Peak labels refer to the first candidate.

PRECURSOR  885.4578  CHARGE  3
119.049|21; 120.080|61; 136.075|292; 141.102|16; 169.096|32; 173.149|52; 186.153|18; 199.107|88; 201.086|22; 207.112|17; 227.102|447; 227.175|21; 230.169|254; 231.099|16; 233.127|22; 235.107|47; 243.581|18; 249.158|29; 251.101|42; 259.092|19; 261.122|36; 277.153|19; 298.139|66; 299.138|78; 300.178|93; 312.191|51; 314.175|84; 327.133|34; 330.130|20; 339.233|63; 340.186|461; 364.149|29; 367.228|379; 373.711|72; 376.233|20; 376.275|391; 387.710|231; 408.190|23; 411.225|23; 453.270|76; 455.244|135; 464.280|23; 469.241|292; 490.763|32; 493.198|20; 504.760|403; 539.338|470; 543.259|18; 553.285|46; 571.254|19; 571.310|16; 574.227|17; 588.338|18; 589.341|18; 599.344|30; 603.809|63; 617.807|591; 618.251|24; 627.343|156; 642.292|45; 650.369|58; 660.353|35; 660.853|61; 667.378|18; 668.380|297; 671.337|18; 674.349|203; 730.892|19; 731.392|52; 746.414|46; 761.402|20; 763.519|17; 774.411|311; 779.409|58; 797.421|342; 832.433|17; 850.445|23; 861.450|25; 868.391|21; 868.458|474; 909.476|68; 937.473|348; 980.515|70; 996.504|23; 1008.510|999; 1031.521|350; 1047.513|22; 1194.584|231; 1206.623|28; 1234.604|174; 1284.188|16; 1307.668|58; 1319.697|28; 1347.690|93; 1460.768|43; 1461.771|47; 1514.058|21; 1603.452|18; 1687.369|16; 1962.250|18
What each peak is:
* 376.275 = y1
* 539.338 = y2
* 668.380 = y3
* 797.421 = y4
* 868.458 = y5
* 1031.521 = y6
* 1194.584 = y7
* 1307.668 = y8
* 367.228 = b1
* 464.280 = b2
* 627.343 = b3
* 314.175 = b3^2
* 774.411 = b4
* 387.710 = b4^2
* 937.473 = b5
* 469.241 = b5^2
* 1008.510 = b6
* 504.760 = b6^2
* 553.285 = b7^2
* 1234.604 = b8
* 617.807 = b8^2
* 1347.690 = b9
* 674.349 = b9^2
* 1460.768 = b10
* 730.892 = b10^2
* 650.369 = y3-H2O
* 779.409 = y4-H2O
* 850.445 = y5-H2O
* 339.233 = a1
* 599.344 = a3
* 746.414 = a4
* 909.476 = a5
* 980.515 = a6
* 1319.697 = a9
* 141.102 = AP-CO internal
* 169.096 = AP internal
* 199.107 = PE-CO internal
* 201.086 = AE internal
* 207.112 = YA-CO internal
* 227.102 = PE internal
* 227.175 = LL internal
* 231.099 = EE-CO internal
* 233.127 = PY-CO internal
* 235.107 = YA internal
* 249.158 = LY-CO internal
* 259.092 = EE internal
* 261.122 = PY internal
* 277.153 = LY internal
* 298.139 = APE internal
* 299.138 = YY-CO internal
* 327.133 = YY internal
* 330.130 = AEE internal
* 340.186 = PEL internal
* 364.149 = YAE internal
* 408.190 = PYF internal
* 411.225 = APEL internal
* 453.270 = PELL internal
* 571.254 = PYFY internal
* 642.292 = PYFYA internal
* 120.080 = immonium F
* 136.075 = immonium Y
* 230.169 = tag ion
* 1461.771 = b10 M+1
Proposed sequence: [+229.1629]-HPYFYAPELLYYAEEYK[+229.1629], almost certain
Elemental formula: C125[13C]8H182N22[15N]2O33
Calculated mass: 2653.3510 Da
Mass error: +0.2 ppm
Bonds covered: 16 of 16
Source protein: Albumin (ALB, P49064)
Residues: 170-186
Organism: Felis catus
Precursor neutral mass: 2653.352 Da
Order not shown by the fragments: none

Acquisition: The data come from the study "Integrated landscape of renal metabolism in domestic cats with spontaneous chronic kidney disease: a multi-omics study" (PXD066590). Species: Felis catus. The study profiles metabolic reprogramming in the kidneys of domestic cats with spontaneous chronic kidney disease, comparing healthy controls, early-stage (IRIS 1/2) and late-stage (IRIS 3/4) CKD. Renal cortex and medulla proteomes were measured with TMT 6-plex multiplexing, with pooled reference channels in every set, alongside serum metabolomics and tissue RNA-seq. Experimental condition: material: kidney cortex. The sample was digested using trypsin. Acquisition was done on Orbitrap Fusion Lumos.